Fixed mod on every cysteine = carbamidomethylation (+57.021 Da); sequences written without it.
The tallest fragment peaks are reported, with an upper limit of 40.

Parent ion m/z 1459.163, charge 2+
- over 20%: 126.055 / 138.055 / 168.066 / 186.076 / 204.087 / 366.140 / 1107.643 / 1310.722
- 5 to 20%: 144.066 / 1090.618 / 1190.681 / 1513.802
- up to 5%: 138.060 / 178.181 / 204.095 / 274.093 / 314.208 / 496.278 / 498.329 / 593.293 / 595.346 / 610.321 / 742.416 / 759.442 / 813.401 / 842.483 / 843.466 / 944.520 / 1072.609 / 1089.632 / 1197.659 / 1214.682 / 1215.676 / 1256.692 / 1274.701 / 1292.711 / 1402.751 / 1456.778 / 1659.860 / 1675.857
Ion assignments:
138.055  HexNAc fragment
204.087  HexNAc
168.066  HexNAc-2H2O
1310.722  Y1
366.140  HexHexNAc
1107.643  Y0
186.076  HexNAc-H2O
1513.802  Y2
144.066  HexNAc fragment
759.442  b7
1456.778  Y1+Fuc
1675.857  Y3
742.416  b7-17
496.278  y4
593.293  y5-17
610.321  y5
595.346  b6-17
843.466  b8-17
1659.860  Y2+Fuc
314.208  b3
498.329  b5
842.483  b8-18
Possible identities: {"VLTLAN(HexNAc5Hex4Fuc1)FTTK": "90%"}
Molecular formula: C121H201N17O64
Protein match: Thy-1 membrane glycoprotein (Thy1, P01831)
Position in protein: 89-98
Observed mass: 2916.311 Da
Order taken from the database: V1-T3, L4-A5, T8-K10

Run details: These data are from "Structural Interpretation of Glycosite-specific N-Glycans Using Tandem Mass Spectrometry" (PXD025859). Recorded for this sample: organism: Mus musculus; material: brain; treatment: untreated; extract: MAX glycopeptide enrichment. Peptides were produced with trypsin as the protease. The measurements used Orbitrap Fusion Lumos as the mass spectrometer and HCD for fragmentation.